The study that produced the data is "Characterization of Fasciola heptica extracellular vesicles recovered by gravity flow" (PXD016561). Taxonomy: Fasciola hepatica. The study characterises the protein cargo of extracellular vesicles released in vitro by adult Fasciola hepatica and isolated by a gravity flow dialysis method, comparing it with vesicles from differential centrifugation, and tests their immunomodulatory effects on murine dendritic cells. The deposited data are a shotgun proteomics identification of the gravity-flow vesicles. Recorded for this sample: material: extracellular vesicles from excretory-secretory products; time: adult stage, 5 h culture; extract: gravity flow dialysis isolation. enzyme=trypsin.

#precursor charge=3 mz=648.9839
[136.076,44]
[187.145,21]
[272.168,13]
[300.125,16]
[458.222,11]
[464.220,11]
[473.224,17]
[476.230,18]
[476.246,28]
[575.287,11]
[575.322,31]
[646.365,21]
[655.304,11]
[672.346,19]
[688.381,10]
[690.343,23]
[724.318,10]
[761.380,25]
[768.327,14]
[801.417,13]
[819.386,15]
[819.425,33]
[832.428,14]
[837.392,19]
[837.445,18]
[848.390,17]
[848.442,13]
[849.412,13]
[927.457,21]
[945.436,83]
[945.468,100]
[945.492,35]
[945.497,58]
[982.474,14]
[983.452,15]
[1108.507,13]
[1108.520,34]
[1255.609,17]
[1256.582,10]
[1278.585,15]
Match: TIMGSTVFYPSDAVATER (90%)
Elemental formula: C85H133N21O29S
Calculated monoisotopic mass: 1943.9299 Da
Share of listed intensity explained: 41%
Bond coverage: 6 of 17
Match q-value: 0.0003
Taxon: Fasciola hepatica
Neutral mass: 1943.930 Da
Order not shown by the fragments: T1-V7, P10-S11, D12-A13, A15-R18
Marked peaks: imm Y 136.076; a2 187.145; y4 476.246; y5 575.322; b7-H2O 672.346; b7 690.343; y7 761.380; y9-H2O 927.457; y9 945.468; b9-H2O 982.474; y10 1108.520; y11 1255.609